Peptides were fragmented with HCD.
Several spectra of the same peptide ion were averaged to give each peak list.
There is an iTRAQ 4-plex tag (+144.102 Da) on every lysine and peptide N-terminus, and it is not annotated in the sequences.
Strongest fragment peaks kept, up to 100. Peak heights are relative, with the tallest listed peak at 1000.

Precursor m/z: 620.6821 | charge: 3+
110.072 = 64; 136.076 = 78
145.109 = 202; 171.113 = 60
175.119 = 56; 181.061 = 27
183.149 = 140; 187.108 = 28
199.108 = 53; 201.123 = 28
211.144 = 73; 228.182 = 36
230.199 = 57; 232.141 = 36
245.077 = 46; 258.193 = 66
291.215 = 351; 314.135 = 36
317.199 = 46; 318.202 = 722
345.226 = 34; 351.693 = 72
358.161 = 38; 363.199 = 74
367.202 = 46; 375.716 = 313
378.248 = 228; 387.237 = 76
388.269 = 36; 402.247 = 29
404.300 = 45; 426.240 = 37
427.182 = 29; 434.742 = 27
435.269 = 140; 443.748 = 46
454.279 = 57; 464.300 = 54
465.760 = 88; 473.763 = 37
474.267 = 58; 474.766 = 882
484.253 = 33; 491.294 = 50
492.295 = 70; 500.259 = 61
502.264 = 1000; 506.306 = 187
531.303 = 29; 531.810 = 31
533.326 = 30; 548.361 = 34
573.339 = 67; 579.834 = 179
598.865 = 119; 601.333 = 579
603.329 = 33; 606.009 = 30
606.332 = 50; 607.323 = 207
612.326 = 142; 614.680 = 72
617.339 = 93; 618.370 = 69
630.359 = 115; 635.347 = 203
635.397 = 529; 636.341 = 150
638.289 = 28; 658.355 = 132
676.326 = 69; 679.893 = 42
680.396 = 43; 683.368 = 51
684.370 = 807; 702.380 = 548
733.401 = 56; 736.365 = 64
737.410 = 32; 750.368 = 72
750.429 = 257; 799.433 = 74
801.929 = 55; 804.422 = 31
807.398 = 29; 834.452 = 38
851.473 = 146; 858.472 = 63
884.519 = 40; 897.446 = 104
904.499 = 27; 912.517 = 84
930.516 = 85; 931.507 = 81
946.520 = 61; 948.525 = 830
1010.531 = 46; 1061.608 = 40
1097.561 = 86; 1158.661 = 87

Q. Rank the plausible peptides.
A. IEDVTPIPTDSTRK [99%]

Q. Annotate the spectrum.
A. y1 = 291.215 | y3 = 548.361 | y4 = 635.397 | y4^2 = 318.202 | y5 = 750.429 | y5^2 = 375.716 | y6 = 851.473 | y6^2 = 426.240 | y7 = 948.525 | y7^2 = 474.766 | y8 = 1061.608 | y8^2 = 531.303 | y9 = 1158.661 | y9^2 = 579.834 | y10^2 = 630.359 | y11^2 = 679.893 | y12^2 = 737.410 | y13^2 = 801.929 | b1 = 258.193 | b2 = 387.237 | b3 = 502.264 | b4 = 601.333 | b5 = 702.380 | b6 = 799.433 | b7 = 912.517 | y4-NH3 = 618.370 | y5-NH3 = 733.401 | y5-NH3^2 = 367.202 | y6-NH3 = 834.452 | y7-H2O = 930.516 | y7-H2O^2 = 465.760 | b3-H2O = 484.253 | b5-H2O = 684.370 | a1 = 230.199 | a3 = 474.267 | a4 = 573.339 | a7 = 884.519 | parent-H2O^3 = 614.680 | int(TP-CO) = 171.113 | int(PI-CO) = 183.149 | int(TP) = 199.108 | int(VT) = 201.123 | int(PI) = 211.144 | int(ED) = 245.077 | int(PTD) = 314.135 | whole tag = 145.109 | y8^2 isotope = 531.810 | y11^2 isotope = 680.396 | y7-H2O isotope = 931.507

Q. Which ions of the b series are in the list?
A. b1, b2, b3, b4, b5, b6 and b7.

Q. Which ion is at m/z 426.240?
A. The m/z 426.240 peak is y6^2, meaning the last 6 residues (TDSTRK), charge 2+.